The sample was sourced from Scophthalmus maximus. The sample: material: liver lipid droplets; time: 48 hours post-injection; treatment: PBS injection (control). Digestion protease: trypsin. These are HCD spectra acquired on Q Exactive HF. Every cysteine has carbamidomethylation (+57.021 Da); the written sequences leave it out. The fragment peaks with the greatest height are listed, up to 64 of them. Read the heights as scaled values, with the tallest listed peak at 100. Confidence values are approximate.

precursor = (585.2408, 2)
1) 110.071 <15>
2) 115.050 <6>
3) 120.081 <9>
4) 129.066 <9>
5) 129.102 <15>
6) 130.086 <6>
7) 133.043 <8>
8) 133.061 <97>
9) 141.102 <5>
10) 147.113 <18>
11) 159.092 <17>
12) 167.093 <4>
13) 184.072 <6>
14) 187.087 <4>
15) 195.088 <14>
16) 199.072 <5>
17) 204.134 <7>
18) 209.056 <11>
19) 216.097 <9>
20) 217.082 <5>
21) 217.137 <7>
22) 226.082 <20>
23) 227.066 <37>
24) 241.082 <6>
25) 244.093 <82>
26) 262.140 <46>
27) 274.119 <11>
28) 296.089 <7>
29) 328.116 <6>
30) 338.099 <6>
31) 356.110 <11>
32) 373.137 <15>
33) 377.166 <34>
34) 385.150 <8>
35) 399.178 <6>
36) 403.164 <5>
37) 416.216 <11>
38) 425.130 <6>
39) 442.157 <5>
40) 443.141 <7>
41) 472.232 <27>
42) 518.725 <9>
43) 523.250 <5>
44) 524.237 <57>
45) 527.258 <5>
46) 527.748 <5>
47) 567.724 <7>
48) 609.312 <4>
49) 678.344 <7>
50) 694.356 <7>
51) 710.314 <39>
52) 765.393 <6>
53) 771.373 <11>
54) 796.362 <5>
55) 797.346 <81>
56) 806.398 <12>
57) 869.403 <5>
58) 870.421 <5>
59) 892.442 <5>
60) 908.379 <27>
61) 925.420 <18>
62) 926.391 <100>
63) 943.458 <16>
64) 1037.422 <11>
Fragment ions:
  120.081 Imm-F
  129.102 y1-H2O
  130.086 y1-NH3
  147.113 y1
  159.092 Imm-W
  199.072 ES-H2O internal
  216.097 a2
  217.082 ES internal
  226.082 b2-H2O
  227.066 b2-NH3
  244.093 b2
  262.140 y2
  274.119 SW internal
  356.110 b3-NH3
  373.137 b3
  377.166 y3
  385.150 ESW-H2O internal
  399.178 y6(2+)
  403.164 ESW internal
  442.157 b4-H2O
  443.141 b4-NH3
  518.725 y8-H2O(2+)
  524.237 y4
  710.314 y5
  797.346 y6
  908.379 y7-H2O
  926.391 y7
  1037.422 y8-NH3
Best candidate: DQESWFN[Deamidated]DK (99%)
PTMs: deamidation on N7 | Molecular formula: C51H68N12O20 | Precursor error: -0.2 ppm | Explained intensity: 64% | Bonds covered: 7 of 8 | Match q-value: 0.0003 | Precursor neutral mass: 1168.467 Da